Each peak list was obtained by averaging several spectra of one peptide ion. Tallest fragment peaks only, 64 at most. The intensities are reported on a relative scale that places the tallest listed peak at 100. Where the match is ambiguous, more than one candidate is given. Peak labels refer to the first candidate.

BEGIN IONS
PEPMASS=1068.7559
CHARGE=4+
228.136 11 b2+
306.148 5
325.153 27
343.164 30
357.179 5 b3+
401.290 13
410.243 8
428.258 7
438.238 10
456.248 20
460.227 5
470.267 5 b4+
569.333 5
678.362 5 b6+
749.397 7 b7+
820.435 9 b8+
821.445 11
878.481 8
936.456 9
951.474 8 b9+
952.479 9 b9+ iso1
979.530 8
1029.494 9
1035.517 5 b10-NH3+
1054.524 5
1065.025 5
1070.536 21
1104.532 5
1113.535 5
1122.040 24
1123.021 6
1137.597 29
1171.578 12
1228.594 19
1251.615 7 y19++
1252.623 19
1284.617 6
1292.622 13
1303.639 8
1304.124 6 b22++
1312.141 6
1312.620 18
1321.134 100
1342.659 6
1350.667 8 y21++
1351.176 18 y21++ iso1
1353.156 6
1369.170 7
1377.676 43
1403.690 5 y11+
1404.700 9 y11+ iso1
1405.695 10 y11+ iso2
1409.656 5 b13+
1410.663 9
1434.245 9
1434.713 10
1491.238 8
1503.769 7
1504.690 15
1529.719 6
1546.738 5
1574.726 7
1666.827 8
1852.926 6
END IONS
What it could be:
* INELAHAAMTNQDYPTFN[Deamidated]FLQWYVSEQHEEEKLFK | 85%
Modifications: deamidation on N18; Bonds covered: 12 of 34; Organism: Escherichia coli; Stretches of unproven order: I1-N2, A5-H6, T10-D13, P15-T16, F17-W22, Y23-V24, S25-K35

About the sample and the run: The sample was obtained from Escherichia coli. These are HCD spectra.